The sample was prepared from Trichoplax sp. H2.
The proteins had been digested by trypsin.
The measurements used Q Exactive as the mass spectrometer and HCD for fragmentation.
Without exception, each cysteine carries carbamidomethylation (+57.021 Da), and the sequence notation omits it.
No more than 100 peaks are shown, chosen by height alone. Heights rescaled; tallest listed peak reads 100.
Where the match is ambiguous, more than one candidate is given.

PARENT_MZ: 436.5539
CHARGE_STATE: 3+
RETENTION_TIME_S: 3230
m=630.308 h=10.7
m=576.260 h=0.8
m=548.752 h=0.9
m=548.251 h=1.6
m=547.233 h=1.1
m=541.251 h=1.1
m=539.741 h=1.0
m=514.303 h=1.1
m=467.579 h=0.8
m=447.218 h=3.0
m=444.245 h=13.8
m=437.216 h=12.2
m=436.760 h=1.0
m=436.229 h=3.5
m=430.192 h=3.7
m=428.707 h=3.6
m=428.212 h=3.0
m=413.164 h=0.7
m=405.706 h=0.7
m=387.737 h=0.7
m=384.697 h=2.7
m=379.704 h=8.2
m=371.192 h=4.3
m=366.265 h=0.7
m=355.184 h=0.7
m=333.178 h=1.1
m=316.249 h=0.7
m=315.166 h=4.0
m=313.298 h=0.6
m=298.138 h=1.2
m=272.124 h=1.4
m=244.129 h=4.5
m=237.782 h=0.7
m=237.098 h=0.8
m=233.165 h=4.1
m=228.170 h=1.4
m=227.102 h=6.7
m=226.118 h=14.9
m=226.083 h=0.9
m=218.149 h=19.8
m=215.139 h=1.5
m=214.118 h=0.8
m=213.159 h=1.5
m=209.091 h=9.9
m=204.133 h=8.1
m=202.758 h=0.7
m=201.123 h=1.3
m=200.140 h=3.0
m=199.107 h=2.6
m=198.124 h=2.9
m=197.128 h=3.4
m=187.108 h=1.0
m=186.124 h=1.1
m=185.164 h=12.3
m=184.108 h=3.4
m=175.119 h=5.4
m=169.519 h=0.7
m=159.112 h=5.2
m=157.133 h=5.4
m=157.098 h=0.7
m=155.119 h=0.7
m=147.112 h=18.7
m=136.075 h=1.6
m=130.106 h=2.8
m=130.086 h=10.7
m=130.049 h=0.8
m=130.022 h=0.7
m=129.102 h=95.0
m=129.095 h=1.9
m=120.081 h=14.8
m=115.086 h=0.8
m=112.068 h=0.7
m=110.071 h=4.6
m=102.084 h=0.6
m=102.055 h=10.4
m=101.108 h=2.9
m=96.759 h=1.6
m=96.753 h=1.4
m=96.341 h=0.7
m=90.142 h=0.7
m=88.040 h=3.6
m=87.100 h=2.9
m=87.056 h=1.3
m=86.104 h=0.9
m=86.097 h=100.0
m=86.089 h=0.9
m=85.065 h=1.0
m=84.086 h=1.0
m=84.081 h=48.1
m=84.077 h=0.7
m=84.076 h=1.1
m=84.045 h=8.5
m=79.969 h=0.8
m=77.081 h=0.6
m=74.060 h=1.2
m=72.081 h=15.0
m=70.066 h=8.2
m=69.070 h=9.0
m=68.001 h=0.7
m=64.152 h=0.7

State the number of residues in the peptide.
It has 11 residues.

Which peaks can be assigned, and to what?
147.112: y1
74.060: y1²⁺
204.133: y2
333.178: y3
447.218: y4
576.260: y5
548.251: y9²⁺
213.159: b2
129.102: y1-H2O
130.086: y1-NH3
186.124: y2-H2O
187.108: y2-NH3
315.166: y3-H2O
430.192: y4-NH3
539.741: y9-NH3²⁺
185.164: a2
72.081: imm(V)
84.045: imm(E-H2O)
84.081: imm(K-NH3)
86.097: imm(L/I)
87.056: imm(N)
88.040: imm(D)
101.108: imm(K)
102.055: imm(E)
120.081: imm(F)
87.100: imm(L/I) iso1
548.752: y9²⁺ iso1

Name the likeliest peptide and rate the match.
1. IVKDFEENEGK, 98%

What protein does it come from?
Choline/carnitine acyltransferase domain-containing protein (TRIADDRAFT_50581, B3S2C0, Trichoplax adhaerens), residues 41 to 51.

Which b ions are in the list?
b2.

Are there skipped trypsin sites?
n = 1; after K3.

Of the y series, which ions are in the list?
y1, y2, y3, y4, y5 and y9.